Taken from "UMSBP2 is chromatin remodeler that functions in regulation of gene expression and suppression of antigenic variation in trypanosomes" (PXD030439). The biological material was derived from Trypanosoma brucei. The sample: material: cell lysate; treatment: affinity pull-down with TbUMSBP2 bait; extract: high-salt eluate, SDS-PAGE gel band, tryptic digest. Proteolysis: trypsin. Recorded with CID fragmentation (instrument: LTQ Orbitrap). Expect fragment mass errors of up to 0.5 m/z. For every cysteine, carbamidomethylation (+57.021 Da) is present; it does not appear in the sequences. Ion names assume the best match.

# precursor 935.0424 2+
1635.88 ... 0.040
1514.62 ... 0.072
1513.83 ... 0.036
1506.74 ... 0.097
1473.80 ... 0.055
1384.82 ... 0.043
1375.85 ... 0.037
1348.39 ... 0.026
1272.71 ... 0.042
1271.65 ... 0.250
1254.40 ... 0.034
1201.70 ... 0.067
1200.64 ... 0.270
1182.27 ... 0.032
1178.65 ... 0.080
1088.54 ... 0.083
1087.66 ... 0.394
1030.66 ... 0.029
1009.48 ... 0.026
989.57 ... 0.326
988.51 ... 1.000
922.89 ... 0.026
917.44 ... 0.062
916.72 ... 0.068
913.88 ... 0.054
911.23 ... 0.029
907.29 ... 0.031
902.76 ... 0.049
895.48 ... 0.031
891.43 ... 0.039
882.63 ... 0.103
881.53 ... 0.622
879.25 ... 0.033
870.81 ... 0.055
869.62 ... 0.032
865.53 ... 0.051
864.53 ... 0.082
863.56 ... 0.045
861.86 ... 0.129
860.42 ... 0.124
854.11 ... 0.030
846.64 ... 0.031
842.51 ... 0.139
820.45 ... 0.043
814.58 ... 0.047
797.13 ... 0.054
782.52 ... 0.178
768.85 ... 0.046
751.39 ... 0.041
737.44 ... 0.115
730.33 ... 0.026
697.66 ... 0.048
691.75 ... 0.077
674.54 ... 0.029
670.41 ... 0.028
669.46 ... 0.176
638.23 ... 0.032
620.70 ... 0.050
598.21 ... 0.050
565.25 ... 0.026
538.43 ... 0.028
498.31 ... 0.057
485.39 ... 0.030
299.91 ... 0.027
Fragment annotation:
820.45: y7
891.43: y8 +A
988.51: y9 +P
1087.66: y10 +V
1200.64: y11 +L
1271.65: y12 +A
1384.82: y13 +L
1513.83: y14 +E
814.58: y15^2 +N
485.39: b4
598.21: b5 +L
669.46: b6 +A
782.52: b7 +L
881.53: b8 +V
1178.65: b11 +PAE
1506.74: b14 +SLK
1635.88: b15 +E
861.86: b16^2 +S
863.56: b8-H2O
864.53: b8-NH3
670.41: b6 isotope
865.53: b8-NH3 isotope
882.63: b8 isotope
989.57: y9 isotope
1088.54: y10 isotope
1201.70: y11 isotope
1272.71: y12 isotope
Assignment: IKNELALVPAESLKESK
Confidence in the match: 99%
Runners-up: none close
Modified residues: none; Elemental formula: C83H145N21O27; Calculated monoisotopic mass: 1868.0619 Da; Precursor mass error: +4.5 ppm; Intensity explained: 71%; From protein: Flagellar attachment zone protein 1 conserved domain-containing protein (Tb09.160.1160, Q38FS0); Location: 206-222; Taxon: Trypanosoma brucei; Order taken from the database: I1-K2, S12-K14